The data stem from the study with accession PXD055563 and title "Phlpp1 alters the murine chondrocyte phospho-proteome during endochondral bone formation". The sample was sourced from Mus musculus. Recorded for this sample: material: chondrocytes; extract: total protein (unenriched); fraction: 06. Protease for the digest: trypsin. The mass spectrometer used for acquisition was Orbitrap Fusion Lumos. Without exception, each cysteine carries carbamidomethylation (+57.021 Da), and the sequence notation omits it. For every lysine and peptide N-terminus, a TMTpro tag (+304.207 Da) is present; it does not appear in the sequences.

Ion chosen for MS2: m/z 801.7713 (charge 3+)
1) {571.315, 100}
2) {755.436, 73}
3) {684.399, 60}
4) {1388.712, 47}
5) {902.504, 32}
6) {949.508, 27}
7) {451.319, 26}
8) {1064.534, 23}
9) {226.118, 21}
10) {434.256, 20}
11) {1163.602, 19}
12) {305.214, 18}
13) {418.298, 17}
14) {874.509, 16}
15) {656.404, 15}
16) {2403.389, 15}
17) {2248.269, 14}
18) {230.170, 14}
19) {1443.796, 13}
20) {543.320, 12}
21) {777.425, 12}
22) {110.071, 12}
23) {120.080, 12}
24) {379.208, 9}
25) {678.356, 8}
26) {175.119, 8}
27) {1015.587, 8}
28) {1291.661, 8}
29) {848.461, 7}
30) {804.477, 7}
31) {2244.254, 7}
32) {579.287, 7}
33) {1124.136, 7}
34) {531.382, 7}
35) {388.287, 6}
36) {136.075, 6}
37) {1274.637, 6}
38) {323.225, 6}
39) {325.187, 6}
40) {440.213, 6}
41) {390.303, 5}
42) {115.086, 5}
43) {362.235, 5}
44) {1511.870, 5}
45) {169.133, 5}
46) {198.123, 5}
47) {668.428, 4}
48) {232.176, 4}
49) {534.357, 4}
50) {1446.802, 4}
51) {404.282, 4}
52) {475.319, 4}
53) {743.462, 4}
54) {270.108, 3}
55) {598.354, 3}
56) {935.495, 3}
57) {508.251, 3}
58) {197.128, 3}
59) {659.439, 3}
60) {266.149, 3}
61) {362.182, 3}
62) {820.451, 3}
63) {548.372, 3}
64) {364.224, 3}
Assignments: 571.315 b2, 755.436 b4, 684.399 b3, 1388.712 y13, 902.504 b5, 949.508 y9, 1064.534 y10, 226.118 internal-PQ, 434.256 b1, 1163.602 y11, 305.214 cleaved tag, 874.509 a5, 656.404 a3, 543.320 a2, 777.425 y7, 110.071 immonium H, 120.080 immonium F, 379.208 y3, 678.356 y6, 175.119 y1, 1015.587 b6, 1291.661 y12, 848.461 y8, 579.287 y5, 1274.637 y12-NH3, 325.187 internal-PQV, 440.213 internal-PQVD, 198.123 internal-PQ-CO, 508.251 y4, 362.182 y3-NH3
Matches:
* EHLAFLPQVDTAVVAEFGR | confident, 99%
Mods: only the fixed ones | Formula: C104[13C]7H172N26[15N]2O31 | Monoisotopic mass: 2402.2919 Da | Precursor error: +0.1 ppm | Intensity explained: 73% | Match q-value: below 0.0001 | Protein: COMM domain-containing protein 2 (Commd2, Q8BXC6) | Protein positions: 11-29 | Protein's organism: Mus musculus | Measured neutral mass: 2402.292 Da